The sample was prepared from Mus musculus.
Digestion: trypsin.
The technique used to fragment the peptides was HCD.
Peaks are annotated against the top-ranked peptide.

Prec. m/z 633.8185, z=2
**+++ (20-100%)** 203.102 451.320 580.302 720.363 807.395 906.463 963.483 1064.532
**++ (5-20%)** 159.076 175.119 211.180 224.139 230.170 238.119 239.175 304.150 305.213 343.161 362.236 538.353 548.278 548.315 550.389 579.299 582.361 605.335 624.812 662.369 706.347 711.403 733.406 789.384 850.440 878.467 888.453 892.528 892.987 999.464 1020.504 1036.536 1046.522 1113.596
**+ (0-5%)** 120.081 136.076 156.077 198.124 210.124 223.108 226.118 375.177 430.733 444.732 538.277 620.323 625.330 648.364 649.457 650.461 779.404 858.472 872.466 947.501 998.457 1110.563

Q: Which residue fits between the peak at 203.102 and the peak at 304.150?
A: That is a gap of 101.048, so it matches threonine (T) (residue mass 101.048).

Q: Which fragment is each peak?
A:
159.076 int(GT)
203.102 y2
304.150 y3
305.213 whole tag
343.161 y4-H2O
362.236 b1
548.315 b2
605.335 b3
624.812 precursor-H2O(2+)
720.363 b4
779.404 a5
789.384 b5-H2O
807.395 b5
878.467 a6
888.453 b6-H2O
906.463 b6
963.483 b7
1036.536 a8
1046.522 b8-H2O
1064.532 b8

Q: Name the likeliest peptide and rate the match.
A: (+304.21)-GWGDSVGTPS, 99%